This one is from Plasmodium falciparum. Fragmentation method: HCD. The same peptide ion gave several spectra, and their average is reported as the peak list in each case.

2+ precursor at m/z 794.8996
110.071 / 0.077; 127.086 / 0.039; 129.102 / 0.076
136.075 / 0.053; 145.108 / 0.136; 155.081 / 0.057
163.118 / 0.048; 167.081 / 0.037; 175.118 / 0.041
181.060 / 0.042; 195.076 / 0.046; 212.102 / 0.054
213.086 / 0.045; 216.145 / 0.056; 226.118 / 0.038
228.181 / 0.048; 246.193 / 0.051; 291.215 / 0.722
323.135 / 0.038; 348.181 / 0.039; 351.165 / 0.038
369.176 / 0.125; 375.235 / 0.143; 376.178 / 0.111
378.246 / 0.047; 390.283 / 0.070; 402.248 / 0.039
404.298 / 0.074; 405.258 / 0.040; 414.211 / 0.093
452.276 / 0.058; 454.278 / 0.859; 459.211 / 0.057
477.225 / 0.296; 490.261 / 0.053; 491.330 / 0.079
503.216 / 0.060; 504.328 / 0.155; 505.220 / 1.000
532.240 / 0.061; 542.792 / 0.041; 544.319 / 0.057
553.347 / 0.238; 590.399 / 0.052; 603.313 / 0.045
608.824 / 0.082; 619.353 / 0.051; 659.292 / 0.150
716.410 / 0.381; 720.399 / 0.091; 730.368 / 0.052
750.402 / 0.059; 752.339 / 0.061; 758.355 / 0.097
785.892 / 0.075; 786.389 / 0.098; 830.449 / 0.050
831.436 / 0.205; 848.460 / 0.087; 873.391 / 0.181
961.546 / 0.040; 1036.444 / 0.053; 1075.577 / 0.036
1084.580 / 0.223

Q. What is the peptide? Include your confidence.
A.
  (itraq4)-AC(cam)EPGVDYVYK(itraq4)	99%

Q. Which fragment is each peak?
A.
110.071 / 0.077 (unknown); 127.086 / 0.039 (internal PG-CO); 129.102 / 0.076 (unknown)
136.075 / 0.053 (immonium Y); 145.108 / 0.136 (cleaved tag); 155.081 / 0.057 (internal PG)
163.118 / 0.048 (unknown); 167.081 / 0.037 (unknown); 175.118 / 0.041 (unknown)
181.060 / 0.042 (unknown); 195.076 / 0.046 (unknown); 212.102 / 0.054 (unknown)
213.086 / 0.045 (unknown); 216.145 / 0.056 (b1); 226.118 / 0.038 (unknown)
228.181 / 0.048 (unknown); 246.193 / 0.051 (unknown); 291.215 / 0.722 (y1)
323.135 / 0.038 (unknown); 348.181 / 0.039 (a2); 351.165 / 0.038 (unknown)
369.176 / 0.125 (internal PGVD); 375.235 / 0.143 (unknown); 376.178 / 0.111 (b2)
378.246 / 0.047 (unknown); 390.283 / 0.070 (unknown); 402.248 / 0.039 (unknown)
404.298 / 0.074 (unknown); 405.258 / 0.040 (unknown); 414.211 / 0.093 (unknown)
452.276 / 0.058 (unknown); 454.278 / 0.859 (y2); 459.211 / 0.057 (unknown)
477.225 / 0.296 (a3); 490.261 / 0.053 (unknown); 491.330 / 0.079 (unknown)
503.216 / 0.060 (unknown); 504.328 / 0.155 (unknown); 505.220 / 1.000 (b3)
532.240 / 0.061 (internal PGVDY); 542.792 / 0.041 (y8++); 544.319 / 0.057 (unknown)
553.347 / 0.238 (y3); 590.399 / 0.052 (unknown); 603.313 / 0.045 (unknown)
608.824 / 0.082 (unknown); 619.353 / 0.051 (unknown); 659.292 / 0.150 (b5)
716.410 / 0.381 (y4); 720.399 / 0.091 (unknown); 730.368 / 0.052 (a6)
750.402 / 0.059 (unknown); 752.339 / 0.061 (unknown); 758.355 / 0.097 (b6)
785.892 / 0.075 (precursor-H2O++); 786.389 / 0.098 (precursor-NH3++); 830.449 / 0.050 (unknown)
831.436 / 0.205 (y5); 848.460 / 0.087 (unknown); 873.391 / 0.181 (b7)
961.546 / 0.040 (unknown); 1036.444 / 0.053 (b8); 1075.577 / 0.036 (unknown)
1084.580 / 0.223 (y8)

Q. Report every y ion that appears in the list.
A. y1, y2, y3, y4, y5 and y8.

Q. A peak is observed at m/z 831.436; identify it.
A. The annotation at m/z 831.436 is y5, which stands for the last 5 residues (DYVYK), charge 1+.

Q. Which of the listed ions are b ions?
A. b1, b2, b3, b5, b6, b7 and b8.